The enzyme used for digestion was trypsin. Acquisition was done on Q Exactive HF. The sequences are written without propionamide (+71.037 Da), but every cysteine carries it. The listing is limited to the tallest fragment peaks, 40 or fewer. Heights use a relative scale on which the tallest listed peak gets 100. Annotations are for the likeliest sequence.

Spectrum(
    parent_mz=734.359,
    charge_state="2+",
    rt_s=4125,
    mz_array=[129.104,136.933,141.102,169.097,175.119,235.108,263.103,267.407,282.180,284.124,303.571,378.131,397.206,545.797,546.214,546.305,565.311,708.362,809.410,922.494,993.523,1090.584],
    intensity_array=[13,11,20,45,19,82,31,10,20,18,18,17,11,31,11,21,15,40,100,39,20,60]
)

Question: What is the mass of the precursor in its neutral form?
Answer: The neutral mass is 1466.703 Da, from (m/z − 1.00728) × 2.

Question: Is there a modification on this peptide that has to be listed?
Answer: Yes, modified as follows: methylation on E8.

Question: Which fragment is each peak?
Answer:
y1: 175.119
y4: 565.311
y5: 708.362
y6: 809.410
y7: 922.494
y8: 993.523
y9: 1090.584
y9^2: 545.797
b2: 263.103
b3: 378.131
b5: 546.214
a2: 235.108
internal PA-CO: 141.102
internal PA: 169.097
internal PAL: 282.180
internal DPA: 284.124
internal DPAL: 397.206

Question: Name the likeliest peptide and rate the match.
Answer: {"DFDPALTE(me)YVQR": "90%"}

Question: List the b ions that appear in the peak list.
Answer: b2, b3 and b5.